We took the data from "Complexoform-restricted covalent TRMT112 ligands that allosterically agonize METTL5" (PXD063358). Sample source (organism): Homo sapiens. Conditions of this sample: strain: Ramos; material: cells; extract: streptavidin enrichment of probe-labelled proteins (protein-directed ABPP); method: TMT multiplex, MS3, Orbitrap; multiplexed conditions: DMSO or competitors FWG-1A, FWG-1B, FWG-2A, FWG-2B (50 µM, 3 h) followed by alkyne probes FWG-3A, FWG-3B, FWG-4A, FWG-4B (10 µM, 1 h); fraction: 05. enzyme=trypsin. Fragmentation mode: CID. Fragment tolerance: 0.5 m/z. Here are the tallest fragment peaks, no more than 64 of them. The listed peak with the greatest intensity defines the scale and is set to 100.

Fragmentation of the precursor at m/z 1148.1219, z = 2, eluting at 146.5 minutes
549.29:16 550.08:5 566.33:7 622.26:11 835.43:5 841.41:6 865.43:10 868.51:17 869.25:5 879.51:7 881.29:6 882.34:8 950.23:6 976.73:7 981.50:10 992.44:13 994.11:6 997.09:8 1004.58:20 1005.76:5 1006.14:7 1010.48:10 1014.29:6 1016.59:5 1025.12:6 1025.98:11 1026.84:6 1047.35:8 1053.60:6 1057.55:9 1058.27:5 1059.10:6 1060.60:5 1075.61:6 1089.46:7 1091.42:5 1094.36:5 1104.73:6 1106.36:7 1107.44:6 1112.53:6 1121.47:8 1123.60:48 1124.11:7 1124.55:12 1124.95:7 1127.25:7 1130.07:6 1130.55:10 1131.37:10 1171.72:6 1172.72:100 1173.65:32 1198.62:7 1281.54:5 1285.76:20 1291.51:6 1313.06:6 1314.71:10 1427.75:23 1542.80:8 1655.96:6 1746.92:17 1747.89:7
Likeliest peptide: EDPANILQELPAPLLDDK[+304.2071]
Est. probability: 99%
Modifications: a TMTpro tag on K18
Calculated mass: 2294.2330 Da
Error: -1.6 ppm
Cleavages seen: 9 of 17
Protein: Elongator complex protein 4 (ELP4, Q96EB1)
Observed mass: 2294.229 Da
Residues the ladder does not order: E1-D2, P3-I6, P13-D16, D17-K18
Peak identities: 566.33 y2 | 1004.58 y6 | 1075.61 y7 | 1172.72 y8 | 1285.76 y9 | 1542.80 y11 | 1655.96 y12 | 1025.98 y16^2 | 881.29 b8 | 1010.48 b9 | 1123.60 b10 | 1291.51 b12 | 549.29 y2-NH3 | 1057.55 y7-H2O | 622.26 b6-H2O | 992.44 b9-H2O | 1005.76 y6 isotope | 1173.65 y8 isotope